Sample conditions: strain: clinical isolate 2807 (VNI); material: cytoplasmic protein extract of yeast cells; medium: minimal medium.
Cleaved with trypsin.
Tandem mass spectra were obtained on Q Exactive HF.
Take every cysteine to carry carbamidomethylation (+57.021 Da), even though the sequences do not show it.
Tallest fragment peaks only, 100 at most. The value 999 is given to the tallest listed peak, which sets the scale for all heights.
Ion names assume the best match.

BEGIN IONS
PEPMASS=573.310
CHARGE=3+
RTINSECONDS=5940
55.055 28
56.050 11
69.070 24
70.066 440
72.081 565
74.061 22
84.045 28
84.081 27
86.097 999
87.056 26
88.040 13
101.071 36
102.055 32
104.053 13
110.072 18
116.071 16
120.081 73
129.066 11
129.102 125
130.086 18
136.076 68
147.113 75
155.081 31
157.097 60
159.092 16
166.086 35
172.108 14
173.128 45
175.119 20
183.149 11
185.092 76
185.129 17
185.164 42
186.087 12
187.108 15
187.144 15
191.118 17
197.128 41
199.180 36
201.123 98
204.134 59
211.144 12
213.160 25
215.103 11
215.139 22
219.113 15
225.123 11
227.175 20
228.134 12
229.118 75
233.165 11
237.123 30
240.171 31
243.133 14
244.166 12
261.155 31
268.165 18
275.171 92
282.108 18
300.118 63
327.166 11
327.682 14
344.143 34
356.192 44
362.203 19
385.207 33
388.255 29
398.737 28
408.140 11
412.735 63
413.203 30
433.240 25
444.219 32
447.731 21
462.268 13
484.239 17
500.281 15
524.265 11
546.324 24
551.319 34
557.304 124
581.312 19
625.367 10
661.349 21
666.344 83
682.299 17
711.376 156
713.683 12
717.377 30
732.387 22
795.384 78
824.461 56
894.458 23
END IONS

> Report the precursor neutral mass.
The value is 1716.908 Da, the product of (m/z − 1.00728) and 3.

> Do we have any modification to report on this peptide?
No reportable modification.

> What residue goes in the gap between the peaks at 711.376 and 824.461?
Subtraction gives 113.085, which matches the residue mass of leucine or isoleucine (L/I) (113.084).

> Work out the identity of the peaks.
mz,ion
70.07,imm. P
72.08,imm. V
74.06,y1²⁺
84.05,imm. E-H2O
84.08,imm. K-NH3
86.10,imm. L/I
88.04,imm. D
101.07,internal AG-CO
102.06,imm. E
129.07,internal AG
129.10,y1-H2O
130.09,y1-NH3
136.08,imm. Y
147.11,y1
155.08,internal PG
183.15,internal LP-CO
185.13,internal LA
185.16,internal IV-CO
187.11,y2-NH3
201.12,internal VE-CO
204.13,y2
211.14,internal LP
213.16,internal IV
215.14,internal EL-CO
225.12,internal EL-H2O
229.12,internal VE
243.13,internal EL
268.17,internal LPG
275.17,y3
327.68,b6²⁺
344.14,internal VED
356.19,b7²⁺
388.26,y4
408.14,internal EDY
412.74,b8²⁺
444.22,b4
447.73,y8²⁺
462.27,b9²⁺
500.28,internal RTEL
524.27,y10-NH3²⁺
551.32,y5
557.30,b5
581.31,y11²⁺
666.34,y6
711.38,b7
795.38,y7
824.46,b8
894.46,y8

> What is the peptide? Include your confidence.
GRTELPGIVEDYLAGK
Reliability: 99%